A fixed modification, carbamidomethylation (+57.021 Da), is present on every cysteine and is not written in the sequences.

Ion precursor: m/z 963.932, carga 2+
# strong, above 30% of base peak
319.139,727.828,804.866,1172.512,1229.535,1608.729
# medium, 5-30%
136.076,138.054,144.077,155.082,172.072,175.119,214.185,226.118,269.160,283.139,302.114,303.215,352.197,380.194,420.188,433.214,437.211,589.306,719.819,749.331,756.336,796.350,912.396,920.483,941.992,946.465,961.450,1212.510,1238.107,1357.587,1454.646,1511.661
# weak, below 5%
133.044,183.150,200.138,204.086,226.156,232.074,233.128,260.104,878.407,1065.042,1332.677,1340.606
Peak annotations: y1 +R (175.119), y4 +GSN (433.214), y6 +GV (589.306), y7 +C (749.331), y8 +Y (912.396), y10 +PY (1172.512), y11 +G (1229.535), y12 +Q (1357.587), y13 +P (1454.646), y13^2 (727.828), y14 +G (1511.661), y14^2 (756.336), y15 +P (1608.729), y15^2 (804.866), y16^2 +F (878.407), b2 +NG (172.072), b3 +F (319.139), y11-17 (1212.510), y15-17^2 (796.350), b3-17 (302.114), a2 (144.077), int PG (155.082), int PQ (226.118), int GPQ (283.139), int PGPQ (380.194), int PGPQG (437.211), imm(C(cam)) (133.044), imm(Y) (136.076)
Peptide call: NGFPGPQGPYYCGVGSNR, confident, 99%
Modified residues: only the fixed ones
Molecular formula: C84H119N25O26S
Monoisotopic mass: 1925.8479 Da
Intensity explained: 84%
Protein: Glutamine synthetase (DPMN_150788, A0A9D4J6N6)
Observed mass: 1925.849 Da

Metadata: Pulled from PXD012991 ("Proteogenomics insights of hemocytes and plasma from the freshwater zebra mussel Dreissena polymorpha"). Species of origin: Dreissena polymorpha. Digestion enzyme: trypsin. The peptides were measured on Q Exactive.